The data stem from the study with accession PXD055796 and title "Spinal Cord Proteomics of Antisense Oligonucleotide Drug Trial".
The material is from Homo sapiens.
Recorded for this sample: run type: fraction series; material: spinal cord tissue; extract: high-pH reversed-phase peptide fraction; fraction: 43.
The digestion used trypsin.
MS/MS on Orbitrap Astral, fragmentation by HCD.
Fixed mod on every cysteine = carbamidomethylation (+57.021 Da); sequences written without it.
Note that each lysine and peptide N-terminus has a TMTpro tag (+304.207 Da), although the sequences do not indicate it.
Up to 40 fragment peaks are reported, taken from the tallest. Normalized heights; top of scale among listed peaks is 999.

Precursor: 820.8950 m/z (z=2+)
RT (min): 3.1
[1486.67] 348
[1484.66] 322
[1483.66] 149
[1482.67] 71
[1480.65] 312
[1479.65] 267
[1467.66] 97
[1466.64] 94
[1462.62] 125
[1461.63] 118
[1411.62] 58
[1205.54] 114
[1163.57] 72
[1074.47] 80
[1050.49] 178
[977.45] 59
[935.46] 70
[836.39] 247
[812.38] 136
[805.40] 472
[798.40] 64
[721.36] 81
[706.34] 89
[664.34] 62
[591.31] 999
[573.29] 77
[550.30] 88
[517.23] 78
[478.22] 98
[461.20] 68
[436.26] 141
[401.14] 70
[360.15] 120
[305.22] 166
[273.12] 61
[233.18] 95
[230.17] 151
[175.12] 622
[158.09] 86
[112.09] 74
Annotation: [(175.12, "y1"), (478.22, "y4"), (591.31, "y5"), (706.34, "y6"), (805.40, "y7"), (977.45, "y9"), (1205.54, "y11"), (436.26, "b1"), (550.30, "b2"), (664.34, "b3"), (721.36, "b4"), (836.39, "b5"), (935.46, "b6"), (1050.49, "b7"), (1163.57, "b8"), (158.09, "y1-NH3"), (273.12, "y2-NH3"), (360.15, "y3-NH3"), (461.20, "y4-NH3"), (573.29, "y5-H2O"), (1074.47, "y10-NH3"), (812.38, "prec-NH3^2"), (401.14, "internal NNGD"), (112.09, "Imm-R-NH3"), (305.22, "intact tag")]
Peptide: MNNGDVDLTSDR, probability 0.99
PTMs: only the fixed ones
Molecular formula: C59[13C]7H110N18[15N]2O26S
Calculated mass: 1639.7796 Da
Backbone bonds with an ion: 9 of 11
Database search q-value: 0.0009